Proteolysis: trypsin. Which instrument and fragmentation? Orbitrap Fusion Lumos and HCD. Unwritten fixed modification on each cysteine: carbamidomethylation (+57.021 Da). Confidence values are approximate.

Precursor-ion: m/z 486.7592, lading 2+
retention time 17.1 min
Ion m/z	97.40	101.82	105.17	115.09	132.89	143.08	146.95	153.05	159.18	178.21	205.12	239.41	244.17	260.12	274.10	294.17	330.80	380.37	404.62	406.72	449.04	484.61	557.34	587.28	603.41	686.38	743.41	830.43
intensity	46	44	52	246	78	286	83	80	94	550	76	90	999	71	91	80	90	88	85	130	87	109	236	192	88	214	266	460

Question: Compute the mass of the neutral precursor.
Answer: Mass (neutral) 971.504 Da, computed as (m/z − 1.00728) × 2.

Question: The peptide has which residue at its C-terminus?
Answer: It is lysine (K).

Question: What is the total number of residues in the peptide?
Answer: 9 residues.

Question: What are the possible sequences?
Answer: AASGEAK[+114.0429]PK
Confidence: confident

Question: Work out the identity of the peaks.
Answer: a2 115.09; b2 143.08; y2 244.17; int(SGE) 274.10; y7-H2O^2+ 406.72; y4 557.34; y5 686.38; y6 743.41; y7 830.43

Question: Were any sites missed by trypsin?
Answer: Zero missed sites.

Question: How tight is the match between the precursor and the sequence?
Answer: The calculated m/z is 486.7591, so the error is +0.2 ppm.

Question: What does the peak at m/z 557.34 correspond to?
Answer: m/z 557.34: y4, the last 4 residues (AKPK), charge 1+.